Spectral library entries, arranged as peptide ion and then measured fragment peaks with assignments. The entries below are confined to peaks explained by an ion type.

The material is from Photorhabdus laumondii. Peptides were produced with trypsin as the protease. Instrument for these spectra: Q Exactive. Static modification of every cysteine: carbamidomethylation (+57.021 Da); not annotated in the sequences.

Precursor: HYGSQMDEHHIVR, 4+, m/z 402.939
136.076 : 10.89 (imm Y)
175.119 : 37.11 (y1)
214.089 : 6.36 (b4-18^2)
217.082 : 4.57 (int DE-28)
245.077 : 4.17 (int DE)
247.075 : 5.34 (int MD)
249.098 : 8.17 (int EH-18)
262.669 : 26.66 (y4^2)
267.108 : 10.58 (int EH)
273.135 : 25.81 (a2)
274.187 : 27.56 (y2)
278.120 : 5.32 (b5-18^2)
301.130 : 57.96 (b2)
331.199 : 52.88 (y5^2)
340.140 : 29.17 (b3-18)
358.151 : 30.69 (b3)
364.125 : 7.18 (int DEH-18)
382.136 : 11.35 (int DEH)
386.715 : 23.60 (y6-18^2)
387.272 : 45.73 (y3)
395.721 : 19.04 (y6^2)
427.172 : 29.88 (b4-18)
445.181 : 23.38 (b4)
453.233 : 100.00 (y7^2)
513.178 : 3.89 (int MDEH)
518.754 : 52.15 (y8^2)
519.193 : 4.15 (int DEHH)
524.331 : 89.60 (y4)
545.247 : 3.90 (a5)
555.231 : 12.24 (b5-18)
573.242 : 21.33 (b5)
574.269 : 29.88 (y9-17^2)
661.389 : 15.09 (y5)
790.433 : 3.98 (y6)
905.460 : 6.29 (y7)
Confidence: confident

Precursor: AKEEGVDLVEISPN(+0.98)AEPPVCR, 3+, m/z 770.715
175.119 : 5.20 (y1)
185.092 : 3.02 (int SP)
200.139 : 5.36 (b2)
201.124 : 6.76 (int IS)
213.087 : 8.85 (int PN(+0.98))
229.119 : 8.56 (int DL)
284.124 : 10.76 (int PN(+0.98)A)
312.155 : 6.41 (b3-17)
314.666 : 19.64 (y5^2)
316.114 : 3.66 (int EEG)
328.188 : 3.30 (int VDL)
329.184 : 3.36 (b3)
330.165 : 2.98 (int EIS)
335.149 : 3.75 (y2)
413.167 : 21.89 (int PN(+0.98)AE)
421.719 : 2.78 (b8^2)
457.229 : 3.85 (int DLVE)
471.251 : 3.00 (b9^2)
472.214 : 2.72 (y8^2)
520.746 : 99.76 (y9^2)
531.272 : 12.33 (y4)
535.771 : 3.91 (b10^2)
564.261 : 13.82 (y10^2)
611.297 : 4.97 (y5-17)
614.316 : 10.75 (b6)
628.324 : 100.00 (y5)
635.832 : 3.95 (b12^2)
729.341 : 10.31 (b7)
739.355 : 3.30 (y6-18)
757.367 : 20.87 (y6)
814.432 : 3.05 (a8)
828.404 : 30.52 (y7)
842.427 : 20.03 (b8)
923.481 : 3.95 (b9-18)
926.413 : 3.06 (y8-17)
941.495 : 21.14 (b9)
943.431 : 37.84 (y8)
1022.475 : 7.36 (y9-18)
1040.484 : 80.86 (y9)
1052.525 : 4.41 (b10-18)
1070.538 : 40.97 (b10)
1127.518 : 17.37 (y10)
1183.624 : 11.52 (b11)
1240.607 : 3.56 (y11)
1242.651 : 3.34 (a12)
1252.645 : 6.43 (b12-18)
1270.654 : 16.52 (b12)
Confidence: confident

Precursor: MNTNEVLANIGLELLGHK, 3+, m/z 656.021
147.113 : 6.12 (y1)
157.134 : 5.85 (int LA-28)
185.129 : 6.82 (int LA)
185.165 : 5.36 (int VL-28)
186.087 : 10.00 (int AN)
195.088 : 4.53 (int GH)
198.088 : 3.88 (int NT-18)
201.124 : 11.47 (int EV-28)
213.160 : 5.43 (int VL)
216.098 : 14.12 (int NT)
229.065 : 10.20 (b2-17)
229.118 : 11.55 (int EV)
244.093 : 10.11 (int NE)
246.091 : 26.93 (b2)
284.173 : 8.18 (y2)
299.172 : 8.43 (int LAN)
341.194 : 18.96 (y3)
343.162 : 9.61 (int NEV)
345.141 : 12.77 (int TNE)
347.138 : 5.42 (b3)
412.261 : 3.92 (int LANI)
433.757 : 4.70 (y8^2)
444.212 : 6.80 (int TNEV)
454.278 : 13.67 (y4)
459.183 : 4.92 (int NTNE)
490.302 : 5.68 (y9^2)
547.324 : 4.80 (y10^2)
567.361 : 14.53 (y5)
582.840 : 7.70 (y11^2)
590.225 : 8.80 (b5)
639.387 : 8.00 (y12^2)
672.266 : 9.33 (b6-17)
678.394 : 4.73 (y6-18)
689.299 : 8.06 (b6)
696.405 : 22.57 (y6)
785.351 : 7.31 (b7-17)
809.487 : 16.35 (y7)
848.498 : 6.71 (y8-18)
856.388 : 6.51 (b8-17)
860.990 : 4.62 (y16^2)
866.511 : 100.00 (y8)
969.447 : 4.79 (b9-18)
970.437 : 7.15 (b9-17)
979.594 : 18.23 (y9)
1093.640 : 21.41 (y10)
1147.653 : 5.00 (y11-17)
1164.678 : 27.44 (y11)
1277.762 : 17.88 (y12)
Confidence: confident